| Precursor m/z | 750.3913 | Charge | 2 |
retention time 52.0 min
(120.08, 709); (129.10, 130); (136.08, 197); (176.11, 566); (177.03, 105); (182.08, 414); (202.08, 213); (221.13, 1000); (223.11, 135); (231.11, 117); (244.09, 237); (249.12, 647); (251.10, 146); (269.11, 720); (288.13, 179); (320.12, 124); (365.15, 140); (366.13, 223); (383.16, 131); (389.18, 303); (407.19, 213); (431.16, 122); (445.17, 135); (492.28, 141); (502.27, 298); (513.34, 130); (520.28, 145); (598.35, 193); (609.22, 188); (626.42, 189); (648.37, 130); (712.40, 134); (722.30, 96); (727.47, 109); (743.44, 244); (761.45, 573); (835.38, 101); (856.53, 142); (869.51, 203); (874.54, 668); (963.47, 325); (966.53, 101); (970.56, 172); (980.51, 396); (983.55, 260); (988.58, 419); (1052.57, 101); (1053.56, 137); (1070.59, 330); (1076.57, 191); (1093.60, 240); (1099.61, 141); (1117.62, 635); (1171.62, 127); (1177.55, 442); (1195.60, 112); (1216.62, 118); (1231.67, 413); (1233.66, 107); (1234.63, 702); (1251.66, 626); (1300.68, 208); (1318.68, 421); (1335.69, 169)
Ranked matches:
1. FTGTIKLLNENSY	very strong
Calculated mass: 1498.7668 Da; Share of listed intensity explained: 71%; Backbone bonds with an ion: 10 of 12; From protein: Transferrin receptor protein 1 (TFRC, P02786); Residues: 140-152; Observed mass: 1498.768 Da; Order not shown by the fragments: F1-T2, G3-T4
Labelled peaks:
182.08,y1
269.11,y2
383.16,y3
980.51,y8
1093.60,y9
1251.66,y11
249.12,b2
407.19,b4
520.28,b5
648.37,b6
761.45,b7
874.54,b8
988.58,b9
1117.62,b10
1231.67,b11
251.10,y2-H2O
365.15,y3-H2O
366.13,y3-NH3
609.22,y5-NH3
722.30,y6-NH3
835.38,y7-NH3
963.47,y8-NH3
1076.57,y9-NH3
1233.66,y11-H2O
1234.63,y11-NH3
1335.69,y12-NH3
231.11,b2-H2O
288.13,b3-H2O
389.18,b4-H2O
502.27,b5-H2O
743.44,b7-H2O
856.53,b8-H2O
970.56,b9-H2O
1099.61,b10-H2O
1300.68,b12-H2O
221.13,a2
492.28,a5
202.08,int(NS)
244.09,int(NE)
445.17,int(NENS)
136.08,immonium Y

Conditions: Organism of origin: Homo sapiens. Conditions of this sample: strain: C1R.B*07:02; material: B-lymphoblastoid cells; genotype: transfected with HLA-B*07:02; treatment: uninfected; extract: HLA class I peptides immunopurified with W6/32 antibody; fraction: pool 2. Undigested sample; no protease applied. Data were collected on Q Exactive.